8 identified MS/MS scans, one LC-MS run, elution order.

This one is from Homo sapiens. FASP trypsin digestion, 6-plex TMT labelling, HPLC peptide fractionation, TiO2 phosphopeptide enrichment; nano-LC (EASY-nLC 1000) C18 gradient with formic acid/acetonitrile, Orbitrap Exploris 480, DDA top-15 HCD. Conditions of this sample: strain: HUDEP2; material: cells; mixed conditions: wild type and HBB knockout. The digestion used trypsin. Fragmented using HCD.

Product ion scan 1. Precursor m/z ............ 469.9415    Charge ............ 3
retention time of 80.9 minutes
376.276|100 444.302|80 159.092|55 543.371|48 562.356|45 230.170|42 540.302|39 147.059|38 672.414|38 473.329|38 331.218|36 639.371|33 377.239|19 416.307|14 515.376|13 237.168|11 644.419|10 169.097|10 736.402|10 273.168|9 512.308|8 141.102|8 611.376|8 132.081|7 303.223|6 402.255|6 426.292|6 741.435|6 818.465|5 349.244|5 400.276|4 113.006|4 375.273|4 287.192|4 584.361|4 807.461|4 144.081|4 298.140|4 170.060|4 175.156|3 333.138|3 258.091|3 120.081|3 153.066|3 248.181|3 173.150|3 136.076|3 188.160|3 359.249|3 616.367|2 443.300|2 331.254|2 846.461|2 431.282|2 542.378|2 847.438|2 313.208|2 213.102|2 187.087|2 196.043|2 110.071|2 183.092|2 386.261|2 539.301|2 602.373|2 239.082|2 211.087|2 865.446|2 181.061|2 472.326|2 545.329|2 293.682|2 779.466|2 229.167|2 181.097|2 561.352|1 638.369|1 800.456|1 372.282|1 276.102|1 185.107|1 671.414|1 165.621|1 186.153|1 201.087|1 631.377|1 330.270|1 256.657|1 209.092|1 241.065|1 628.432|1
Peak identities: y(1) +K[+229.1629] = 376.276 | y(2) +W = 562.356 | y(3) +C[+71.0371] = 736.402 | y(4) +E = 865.446 | y(6)^2 +LV = 539.301 | b(1) +[+229.1629]-T = 331.218 | b(2) +L = 444.302 | b(3) +V = 543.371 | b(4) +E = 672.414 | b(5) +C[+71.0371] = 846.461 | y(1)-17 = 359.249 | y(2)-17 = 545.329 | y(2)-17^2 = 273.168 | y(4)-18 = 847.438 | b(2)-18 = 426.292 | a(1) = 303.223 | a(2) = 416.307 | a(3) = 515.376 | a(4) = 644.419 | a(5) = 818.465 | immonium W = 159.092 | tag ion = 230.170
Rank 1: [+229.1629]-TLVEC[+71.0371]WK[+229.1629]
Estimated probability: 90%
Source protein: DNA-dependent protein kinase catalytic subunit (PRKDC, P78527); Measured neutral mass: 1406.803 Da

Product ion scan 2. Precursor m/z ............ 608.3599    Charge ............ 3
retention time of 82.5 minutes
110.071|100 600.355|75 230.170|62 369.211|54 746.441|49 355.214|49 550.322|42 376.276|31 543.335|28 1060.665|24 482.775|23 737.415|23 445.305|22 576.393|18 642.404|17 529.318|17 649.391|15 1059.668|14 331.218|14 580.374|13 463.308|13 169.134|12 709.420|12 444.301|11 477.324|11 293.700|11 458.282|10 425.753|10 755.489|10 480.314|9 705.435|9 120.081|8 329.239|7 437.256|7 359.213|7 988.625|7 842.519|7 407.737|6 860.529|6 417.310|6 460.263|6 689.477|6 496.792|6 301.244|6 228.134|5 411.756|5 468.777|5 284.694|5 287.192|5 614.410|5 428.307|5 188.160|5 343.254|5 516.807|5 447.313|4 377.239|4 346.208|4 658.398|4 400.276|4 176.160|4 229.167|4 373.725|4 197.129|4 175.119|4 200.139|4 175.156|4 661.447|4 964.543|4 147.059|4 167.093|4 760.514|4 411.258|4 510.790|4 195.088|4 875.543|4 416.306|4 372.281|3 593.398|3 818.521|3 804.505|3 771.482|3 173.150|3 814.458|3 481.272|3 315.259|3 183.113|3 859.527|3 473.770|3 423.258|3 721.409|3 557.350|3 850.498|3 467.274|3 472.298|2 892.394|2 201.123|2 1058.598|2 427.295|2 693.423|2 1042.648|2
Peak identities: y(1) +K[+229.1629] = 376.276 | y(2) +C[+71.0371] = 550.322 | y(3) +V = 649.391 | y(4) +P = 746.441 | y(4)^2 = 373.725 | y(5) +L = 859.527 | b(1) +[+229.1629]-V = 329.239 | b(2) +V = 428.307 | b(3) +D = 543.335 | b(4) +G = 600.355 | b(5) +H = 737.415 | b(5)^2 = 369.211 | b(6) +L = 850.498 | b(6)^2 = 425.753 | b(7) +N = 964.543 | b(7)^2 = 482.775 | b(7)-18^2 = 473.770 | a(1) = 301.244 | a(5) = 709.420 | internal GH-28 = 167.093 | internal PV-28 = 169.134 | internal GH = 195.088 | internal PV = 197.129 | internal LN-28 = 200.139 | internal LN = 228.134 | immonium H = 110.071 | tag ion = 230.170
Rank 1: [+229.1629]-VVDGHLNLPVC[+71.0371]K[+229.1629]
Estimated probability: 90%
Source protein: General transcription factor 3C polypeptide 1 (GTF3C1, Q12789); Measured neutral mass: 1822.058 Da

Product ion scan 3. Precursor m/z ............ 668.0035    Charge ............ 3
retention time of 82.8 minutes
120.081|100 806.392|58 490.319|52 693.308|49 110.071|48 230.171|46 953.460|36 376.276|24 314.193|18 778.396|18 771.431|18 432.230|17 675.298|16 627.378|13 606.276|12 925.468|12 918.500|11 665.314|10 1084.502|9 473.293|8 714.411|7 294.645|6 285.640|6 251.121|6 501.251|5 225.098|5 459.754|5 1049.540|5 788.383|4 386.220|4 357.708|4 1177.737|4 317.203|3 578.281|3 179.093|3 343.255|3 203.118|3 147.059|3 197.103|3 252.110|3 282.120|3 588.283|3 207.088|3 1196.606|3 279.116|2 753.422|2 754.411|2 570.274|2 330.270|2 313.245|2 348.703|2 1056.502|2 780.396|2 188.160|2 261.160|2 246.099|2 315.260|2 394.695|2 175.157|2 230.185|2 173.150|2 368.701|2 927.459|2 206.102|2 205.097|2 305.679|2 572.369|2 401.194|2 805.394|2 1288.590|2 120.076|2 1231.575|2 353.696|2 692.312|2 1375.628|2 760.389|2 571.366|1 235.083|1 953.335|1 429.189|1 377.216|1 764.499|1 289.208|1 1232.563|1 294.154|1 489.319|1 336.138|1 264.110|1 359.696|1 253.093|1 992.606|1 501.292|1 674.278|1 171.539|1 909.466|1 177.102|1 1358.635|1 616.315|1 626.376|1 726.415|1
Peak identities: y(1) +K[+229.1629] = 376.276 | y(2) +N = 490.319 | y(3) +H = 627.378 | y(3)^2 = 314.193 | y(4) +S = 714.411 | y(4)^2 = 357.708 | y(5) +G = 771.431 | y(5)^2 = 386.220 | y(6) +F = 918.500 | y(6)^2 = 459.754 | y(7) +M = 1049.540 | y(8) +F = 1196.606 | b(1) +[+229.1629]-S = 317.203 | b(2) +D = 432.230 | b(3) +C[+71.0371] = 606.276 | b(4) +S = 693.308 | b(5) +L = 806.392 | b(6) +F = 953.460 | b(7) +M = 1084.502 | b(8) +F = 1231.575 | b(9) +G = 1288.590 | b(10) +S = 1375.628 | y(2)-17 = 473.293 | y(3)-17^2 = 305.679 | y(4)-18^2 = 348.703 | y(5)-18 = 753.422 | y(5)-17 = 754.411 | y(5)-18^2 = 377.216 | b(4)-18 = 675.298 | b(5)-18 = 788.383 | a(1) = 289.208 | a(3) = 578.281 | a(4) = 665.314 | a(5) = 778.396 | a(6) = 925.468 | a(7) = 1056.502 | internal FG-28 = 177.102 | internal SH-28 = 197.103 | internal FG = 205.097 | internal SH-18 = 207.088 | internal SH = 225.098 | internal FM-28 = 251.121 | internal HN = 252.110 | internal LF = 261.160 | internal GSH-18 = 264.110 | internal FM = 279.116 | internal GSH = 282.120 | internal MFG = 336.138 | internal FGSH = 429.189 | immonium H = 110.071 | immonium F = 120.081 | tag ion = 230.171
Rank 1: [+229.1629]-SDC[+71.0371]SLFMFGSHNK[+229.1629]
Estimated probability: 90%
Source protein: Ribosome production factor 2 homolog (RPF2, Q9H7B2); Measured neutral mass: 2000.989 Da

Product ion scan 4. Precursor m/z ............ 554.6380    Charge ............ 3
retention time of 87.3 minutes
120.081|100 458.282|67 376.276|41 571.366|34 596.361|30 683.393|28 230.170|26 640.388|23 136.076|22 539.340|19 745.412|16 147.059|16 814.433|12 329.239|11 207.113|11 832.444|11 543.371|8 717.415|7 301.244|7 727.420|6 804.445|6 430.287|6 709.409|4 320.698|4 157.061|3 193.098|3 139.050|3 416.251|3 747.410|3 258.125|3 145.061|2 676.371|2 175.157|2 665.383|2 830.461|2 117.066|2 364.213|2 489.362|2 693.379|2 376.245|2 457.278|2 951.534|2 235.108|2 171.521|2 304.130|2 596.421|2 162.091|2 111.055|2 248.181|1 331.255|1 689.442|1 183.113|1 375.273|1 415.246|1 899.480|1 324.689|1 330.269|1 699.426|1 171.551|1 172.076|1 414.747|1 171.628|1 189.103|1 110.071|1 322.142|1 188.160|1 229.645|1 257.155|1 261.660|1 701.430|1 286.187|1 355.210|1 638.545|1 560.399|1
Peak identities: y(1) +K[+229.1629] = 376.276 | y(2) +Y = 539.340 | y(3) +G = 596.361 | y(4) +S = 683.393 | y(5) +F = 830.461 | b(1) +[+229.1629]-V = 329.239 | b(2) +E = 458.282 | b(3) +L = 571.366 | b(4) +C[+71.0371] = 745.412 | b(5) +S = 832.444 | y(2)-17^2 = 261.660 | y(4)-18 = 665.383 | y(6)-18 = 899.480 | b(5)-18 = 814.433 | a(1) = 301.244 | a(2) = 430.287 | a(3) = 543.371 | a(4) = 717.415 | a(5) = 804.445 | internal SG-28 = 117.066 | internal SG = 145.061 | internal SF-28 = 207.113 | internal SF = 235.108 | internal SFS-18 = 304.130 | internal SFS = 322.142 | immonium F = 120.081 | immonium Y = 136.076 | tag ion = 230.170
Rank 1: [+229.1629]-VELC[+71.0371]SFSGYK[+229.1629]
Estimated probability: 90%
Source protein: Large ribosomal subunit protein eL24 (RPL24, P83731); Measured neutral mass: 1660.892 Da

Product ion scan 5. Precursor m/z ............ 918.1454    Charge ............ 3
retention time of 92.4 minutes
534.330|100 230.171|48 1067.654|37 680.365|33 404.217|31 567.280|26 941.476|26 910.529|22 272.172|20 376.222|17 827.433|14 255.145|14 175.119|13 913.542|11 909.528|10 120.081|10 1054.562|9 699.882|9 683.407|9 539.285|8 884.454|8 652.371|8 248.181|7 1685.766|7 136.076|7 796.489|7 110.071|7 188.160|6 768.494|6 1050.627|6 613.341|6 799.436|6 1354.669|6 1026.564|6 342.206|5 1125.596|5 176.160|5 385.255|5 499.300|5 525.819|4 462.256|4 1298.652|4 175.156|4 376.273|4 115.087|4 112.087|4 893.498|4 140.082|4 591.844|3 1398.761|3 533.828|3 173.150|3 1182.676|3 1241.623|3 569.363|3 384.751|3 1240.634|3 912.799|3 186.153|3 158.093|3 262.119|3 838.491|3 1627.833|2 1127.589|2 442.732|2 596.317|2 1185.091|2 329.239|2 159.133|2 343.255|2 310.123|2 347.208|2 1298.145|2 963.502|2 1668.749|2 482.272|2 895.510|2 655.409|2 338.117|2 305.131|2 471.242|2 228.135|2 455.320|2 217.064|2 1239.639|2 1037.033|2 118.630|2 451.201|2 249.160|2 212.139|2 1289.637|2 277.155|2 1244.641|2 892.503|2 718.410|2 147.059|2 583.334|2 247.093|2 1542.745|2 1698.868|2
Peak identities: y(1) +R = 175.119 | y(2) +P = 272.172 | y(3) +I = 385.255 | y(4) +N = 499.300 | y(5) +N = 613.341 | y(7) +PK[+229.1629] = 1067.654 | y(7)^2 = 534.330 | y(8) +D = 1182.676 | y(8)^2 = 591.844 | y(10) +SE = 1398.761 | y(10)^2 = 699.882 | y(12) +ND = 1627.833 | y(13) +A = 1698.868 | y(16)^2 +GGL = 963.502 | y(17)^2 +F = 1037.033 | b(1) +[+229.1629]-C[+71.0371] = 404.217 | b(2) +Y = 567.280 | b(3) +L = 680.365 | b(4) +F = 827.433 | b(5) +G = 884.454 | b(6) +G = 941.476 | b(7) +L = 1054.562 | b(8) +A = 1125.596 | b(9) +N = 1239.639 | b(10) +D = 1354.669 | b(13) +SED = 1685.766 | y(1)-17 = 158.093 | y(2)-17 = 255.145 | y(4)-17 = 482.272 | y(5)-17 = 596.317 | y(7)-17 = 1050.627 | y(7)-17^2 = 525.819 | y(8)-17^2 = 583.334 | b(13)-17 = 1668.749 | a(1) = 376.222 | a(2) = 539.285 | a(3) = 652.371 | a(4) = 799.436 | a(7) = 1026.564 | internal NI = 228.135 | internal YL-28 = 249.160 | internal FGG = 262.119 | internal YL = 277.155 | internal PK[+229.1629] = 455.320 | internal PK[+229.1629]N = 569.363 | internal PK[+229.1629]NN = 683.407 | internal PK[+229.1629]NNI = 796.489 | immonium R-17 = 112.087 | immonium F = 120.081 | immonium Y = 136.076 | tag ion = 230.171 | b(9) isotope = 1240.634
Rank 1: [+229.1629]-C[+71.0371]YLFGGLANDSEDPK[+229.1629]NNIPR
Estimated probability: 90%
Source protein: Host cell factor 1 (HCFC1, P51610); Measured neutral mass: 2751.414 Da

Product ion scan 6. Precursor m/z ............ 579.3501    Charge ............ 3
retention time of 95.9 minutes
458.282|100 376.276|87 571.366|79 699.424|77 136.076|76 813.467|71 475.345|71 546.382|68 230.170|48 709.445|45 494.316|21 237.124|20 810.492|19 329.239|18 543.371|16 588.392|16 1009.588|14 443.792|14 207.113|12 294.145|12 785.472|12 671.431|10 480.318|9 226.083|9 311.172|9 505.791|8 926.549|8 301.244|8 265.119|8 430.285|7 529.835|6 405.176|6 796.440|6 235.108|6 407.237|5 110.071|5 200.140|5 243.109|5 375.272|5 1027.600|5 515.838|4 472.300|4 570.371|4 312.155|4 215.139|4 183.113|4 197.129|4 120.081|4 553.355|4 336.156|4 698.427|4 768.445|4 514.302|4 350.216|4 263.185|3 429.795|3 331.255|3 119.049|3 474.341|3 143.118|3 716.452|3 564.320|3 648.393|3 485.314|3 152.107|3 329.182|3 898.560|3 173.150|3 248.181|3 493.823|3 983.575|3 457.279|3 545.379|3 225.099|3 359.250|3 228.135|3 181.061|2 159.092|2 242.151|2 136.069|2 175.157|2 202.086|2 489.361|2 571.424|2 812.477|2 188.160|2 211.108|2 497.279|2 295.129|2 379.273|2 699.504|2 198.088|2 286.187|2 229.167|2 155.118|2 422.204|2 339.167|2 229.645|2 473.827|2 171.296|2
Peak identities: y(1) +K[TMT6plex] = 376.276 | y(2) +V = 475.345 | y(3) +A = 546.382 | y(4) +Y = 709.445 | y(5) +T = 810.492 | b(1) +[TMT6plex]-V = 329.239 | b(2) +E = 458.282 | b(3) +I = 571.366 | b(4) +Q = 699.424 | b(5) +N = 813.467 | b(6) +L = 926.549 | b(7) +T = 1027.600 | y(1)-17 = 359.250 | b(3)-18 = 553.355 | b(5)-17 = 796.440 | b(7)-18 = 1009.588 | a(1) = 301.244 | a(2) = 430.285 | a(3) = 543.371 | a(4) = 671.431 | a(5) = 785.472 | a(6) = 898.560 | internal LT-18 = 197.129 | internal NL-28 = 200.140 | internal YA-28 = 207.113 | internal LT = 215.139 | internal NL = 228.135 | internal YA = 235.108 | internal TY-28 = 237.124 | internal IQ = 242.151 | internal QN = 243.109 | internal TY = 265.119 | internal NLT-18 = 311.172 | internal NLT = 329.182 | internal TYA = 336.156 | immonium Y = 136.076 | tag ion = 230.170
Rank 1: [TMT6plex]-VEIQNLTYAVK[TMT6plex]
Estimated probability: 99%
Mods: a TMT 6/10/11-plex tag on the N-terminus and a TMT 6/10/11-plex tag on K11; Source protein: Interleukin-1 receptor-associated kinase 3 (IRAK3, Q9Y616); Measured neutral mass: 1735.028 Da

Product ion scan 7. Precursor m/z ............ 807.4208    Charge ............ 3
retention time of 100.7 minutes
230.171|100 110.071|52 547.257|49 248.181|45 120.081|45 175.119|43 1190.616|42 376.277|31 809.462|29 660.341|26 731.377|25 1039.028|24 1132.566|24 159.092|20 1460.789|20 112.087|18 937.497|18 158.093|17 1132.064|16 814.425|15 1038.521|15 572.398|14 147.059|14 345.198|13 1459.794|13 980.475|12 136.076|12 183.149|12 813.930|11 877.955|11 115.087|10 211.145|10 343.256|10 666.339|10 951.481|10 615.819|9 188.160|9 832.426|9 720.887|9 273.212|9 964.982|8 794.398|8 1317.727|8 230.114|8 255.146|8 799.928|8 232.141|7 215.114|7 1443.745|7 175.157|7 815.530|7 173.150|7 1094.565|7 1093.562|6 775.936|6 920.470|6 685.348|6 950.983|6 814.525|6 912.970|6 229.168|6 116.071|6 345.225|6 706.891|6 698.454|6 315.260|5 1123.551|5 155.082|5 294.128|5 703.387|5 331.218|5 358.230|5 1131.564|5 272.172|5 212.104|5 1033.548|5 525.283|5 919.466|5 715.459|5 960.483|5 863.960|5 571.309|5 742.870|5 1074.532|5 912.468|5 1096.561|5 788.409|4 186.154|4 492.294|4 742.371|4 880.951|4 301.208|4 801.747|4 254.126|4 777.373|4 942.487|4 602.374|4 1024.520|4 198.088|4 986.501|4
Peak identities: y(1) +R = 175.119 | y(2) +G = 232.141 | y(3) +L = 345.225 | y(4) +F = 492.294 | y(5) +C[+71.0371] = 666.339 | y(6) +Q = 794.398 | y(7) +W = 980.475 | y(8) +L = 1093.562 | y(9) +P = 1190.616 | y(14)^2 = 880.951 | y(15)^2 +L = 937.497 | b(1) +[+229.1629]-D = 345.198 | b(3) +SD = 547.257 | b(4) +L = 660.341 | b(5) +A = 731.377 | b(6) +T = 832.426 | b(7) +Q = 960.483 | b(8) +N = 1074.532 | b(9)^2 +R = 615.819 | b(11)^2 +PL = 720.887 | b(12)^2 +W = 813.930 | b(13)^2 +Q = 877.955 | b(14)^2 +C[+71.0371] = 964.982 | b(15)^2 +F = 1038.521 | y(1)-17 = 158.093 | y(2)-17 = 215.114 | y(6)-17 = 777.373 | y(11)-17 = 1443.745 | y(16)-17^2 = 986.501 | a(5) = 703.387 | p-17^3 = 801.747 | internal PL-28 = 183.149 | internal PL = 211.145 | internal TQ-18 = 212.104 | internal TQ = 230.114 | internal PLWQ = 525.283 | immonium R-17 = 112.087 | immonium F = 120.081 | immonium W = 159.092 | tag ion = 230.171 | b(12)^2 isotope = 814.425 | b(15)^2 isotope = 1039.028 | y(8) isotope = 1094.565
Rank 1: [+229.1629]-DSDLATQNRPLWQC[+71.0371]FLGR
Estimated probability: 90%
Source protein: Sister chromatid cohesion protein PDS5 homolog A (PDS5A, Q29RF7); Measured neutral mass: 2419.241 Da

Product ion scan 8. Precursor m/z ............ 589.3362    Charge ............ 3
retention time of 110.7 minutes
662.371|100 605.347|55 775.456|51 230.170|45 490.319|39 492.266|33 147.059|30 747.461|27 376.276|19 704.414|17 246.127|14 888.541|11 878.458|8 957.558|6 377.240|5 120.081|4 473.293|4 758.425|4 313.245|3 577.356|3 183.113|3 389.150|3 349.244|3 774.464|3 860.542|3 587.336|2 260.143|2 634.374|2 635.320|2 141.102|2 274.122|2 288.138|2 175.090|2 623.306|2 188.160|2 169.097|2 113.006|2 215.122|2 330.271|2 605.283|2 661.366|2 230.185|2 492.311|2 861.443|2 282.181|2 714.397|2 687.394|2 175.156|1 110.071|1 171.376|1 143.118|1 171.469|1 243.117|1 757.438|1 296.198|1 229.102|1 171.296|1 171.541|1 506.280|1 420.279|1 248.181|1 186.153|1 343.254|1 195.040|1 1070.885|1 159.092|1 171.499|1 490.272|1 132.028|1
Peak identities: y(1) +K[+229.1629] = 376.276 | y(2) +N = 490.319 | y(4) +VD = 704.414 | y(5) +C[+71.0371] = 878.458 | b(1) +[+229.1629]-F = 377.240 | b(2) +D = 492.266 | b(3) +L = 605.347 | b(4) +G = 662.371 | b(5) +I = 775.456 | b(6) +I = 888.541 | y(2)-17 = 473.293 | y(4)-17 = 687.394 | b(3)-18 = 587.336 | b(5)-18 = 757.438 | a(1) = 349.244 | a(3) = 577.356 | a(4) = 634.374 | a(5) = 747.461 | a(6) = 860.542 | internal C[+71.0371]V-28 = 246.127 | internal IC[+71.0371]-28 = 260.143 | internal C[+71.0371]V = 274.122 | internal IC[+71.0371] = 288.138 | internal C[+71.0371]VD = 389.150 | immonium F = 120.081 | tag ion = 230.170
Rank 1: [+229.1629]-FDLGIIC[+71.0371]VDNK[+229.1629]
Estimated probability: 90%
Source protein: Endoribonuclease YbeY (YBEY, P58557); Measured neutral mass: 1764.987 Da